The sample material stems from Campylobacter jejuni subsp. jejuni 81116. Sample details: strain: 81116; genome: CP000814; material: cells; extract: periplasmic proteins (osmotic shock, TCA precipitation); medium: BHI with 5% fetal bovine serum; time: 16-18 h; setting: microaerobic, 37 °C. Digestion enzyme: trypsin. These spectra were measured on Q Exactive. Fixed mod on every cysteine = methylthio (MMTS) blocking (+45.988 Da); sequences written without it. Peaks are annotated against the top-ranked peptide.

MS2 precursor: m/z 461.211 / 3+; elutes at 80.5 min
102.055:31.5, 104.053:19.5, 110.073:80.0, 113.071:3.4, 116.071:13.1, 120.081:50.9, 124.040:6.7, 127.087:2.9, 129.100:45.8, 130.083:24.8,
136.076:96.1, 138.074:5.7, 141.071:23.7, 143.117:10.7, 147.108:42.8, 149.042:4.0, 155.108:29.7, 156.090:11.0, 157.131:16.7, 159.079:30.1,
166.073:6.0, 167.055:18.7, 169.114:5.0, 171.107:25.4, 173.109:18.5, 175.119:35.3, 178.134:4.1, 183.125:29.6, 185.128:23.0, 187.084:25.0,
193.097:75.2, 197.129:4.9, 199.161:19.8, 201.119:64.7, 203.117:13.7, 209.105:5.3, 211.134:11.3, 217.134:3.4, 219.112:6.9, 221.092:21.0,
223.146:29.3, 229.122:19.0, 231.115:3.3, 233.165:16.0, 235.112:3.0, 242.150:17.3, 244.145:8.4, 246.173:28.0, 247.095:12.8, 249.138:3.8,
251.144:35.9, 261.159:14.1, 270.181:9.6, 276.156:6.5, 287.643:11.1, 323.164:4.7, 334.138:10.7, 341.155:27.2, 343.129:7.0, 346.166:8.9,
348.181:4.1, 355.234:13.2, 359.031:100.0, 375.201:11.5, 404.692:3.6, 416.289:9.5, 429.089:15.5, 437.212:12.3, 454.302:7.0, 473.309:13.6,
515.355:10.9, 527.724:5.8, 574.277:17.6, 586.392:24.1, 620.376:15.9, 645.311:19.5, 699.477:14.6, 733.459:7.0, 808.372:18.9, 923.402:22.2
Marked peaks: 136.076 -> imm. Y, 110.073 -> imm. H, 120.081 -> imm. F, 175.119 -> y1, 102.055 -> imm. E, 923.402 -> y7, 104.053 -> imm. M, 645.311 -> y5, 229.122 -> b2, 808.372 -> y6, 574.277 -> y4, 437.212 -> y3, 287.643 -> y4^2+, 219.112 -> y3^2+, 527.724 -> y8^2+, 323.164 -> y5^2+, 404.692 -> y6^2+
Leading candidate: VEVMDYAHFDR (secure)
Modified residues: none; Intensity explained: 29%; Bond coverage: 8 of 10; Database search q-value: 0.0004; Stretches of unproven order: V1-E2, F9-D10
Probable second peptide in the scan: GYLAVAVVK [z=2] - 221.092 -> b2, 416.289 -> y4, 515.355 -> y5, 586.392 -> y6, 699.477 -> y7